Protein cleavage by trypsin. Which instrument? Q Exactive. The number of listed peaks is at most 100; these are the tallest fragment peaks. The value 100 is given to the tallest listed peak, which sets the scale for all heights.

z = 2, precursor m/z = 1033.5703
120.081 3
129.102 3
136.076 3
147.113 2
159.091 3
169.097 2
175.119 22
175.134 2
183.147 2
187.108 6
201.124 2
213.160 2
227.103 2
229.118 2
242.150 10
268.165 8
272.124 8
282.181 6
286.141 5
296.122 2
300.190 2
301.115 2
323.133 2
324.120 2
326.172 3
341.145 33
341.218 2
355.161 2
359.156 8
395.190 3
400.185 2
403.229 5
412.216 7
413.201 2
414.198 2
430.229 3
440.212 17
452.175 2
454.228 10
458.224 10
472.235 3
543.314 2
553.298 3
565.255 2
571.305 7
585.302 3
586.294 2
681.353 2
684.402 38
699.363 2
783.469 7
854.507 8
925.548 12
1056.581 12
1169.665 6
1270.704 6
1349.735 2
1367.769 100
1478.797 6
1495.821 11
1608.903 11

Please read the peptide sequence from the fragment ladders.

The 2+ precursor ion, m/z 1033.5703, has neutral mass 2065.126 Da.

y series from the C-terminal end, starting value H2O + H+ (19.018):
y1 175.119: +156.101 = R
y3 403.229: +228.110 = a mass that would fit D + L/I, or E + V, or M + P
y ion 684.402: +281.173 = a gap that this step does not resolve
y ion 783.469: +99.067 = V
y ion 854.507: +71.038 = A
y ion 925.548: +71.041 = A
y ion 1056.581: +131.033 = M
y ion 1169.665: +113.084 = L/I
y ion 1270.704: +101.039 = T
y ion 1367.769: +97.065 = P
y ion 1495.821: +128.052 = Q
y ion 1608.903: +113.082 = L/I
Mass difference, last y ion to MH+: 457.23 = a gap that this step does not resolve

b series from the N-terminal end, starting value H+ (1.007):
b ion 272.124: +271.117 = a mass that would fit D + R
b ion 359.156: +87.032 = S
b ion 458.224: +99.068 = V
b ion 571.305: +113.081 = L/I
b ion 699.363: +128.058 = Q

The steps fix <271.117>SVLQPTLMAAV<281.173><228.110>R, where a mass stands for residues that they leave open. Leu and Ile weigh the same, so both are written L.

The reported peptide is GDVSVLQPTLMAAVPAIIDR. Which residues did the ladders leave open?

Gap 271.117 -> GDV (271.117)
Gap 281.173 -> PAI (281.174)
Gap 228.110 -> ID (228.111)
Peptide mass: 2065.124 Da (calculated).

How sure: very high, 99%
Fragment matches: y1 = 175.119, y3 = 403.229, y6 = 684.402, y7 = 783.469, y8 = 854.507, y9 = 925.548, y10 = 1056.581, y11 = 1169.665, y12 = 1270.704, y13 = 1367.769, y14 = 1495.821, y15 = 1608.903, b3 = 272.124, b4 = 359.156, b5 = 458.224, b6 = 571.305, b7 = 699.363, y14-NH3 = 1478.797, b4-H2O = 341.145, b5-H2O = 440.212, b6-H2O = 553.298, b7-H2O = 681.353, a5 = 430.229, a6 = 543.314, int PA = 169.097, int VS = 187.108, int ID-CO = 201.124, int VL = 213.160, int ID = 229.118, int LQ = 242.150, int AVP = 268.165, int PAI = 282.181, int SVL = 300.190, int VLQ = 341.218, int PTLMAA = 585.302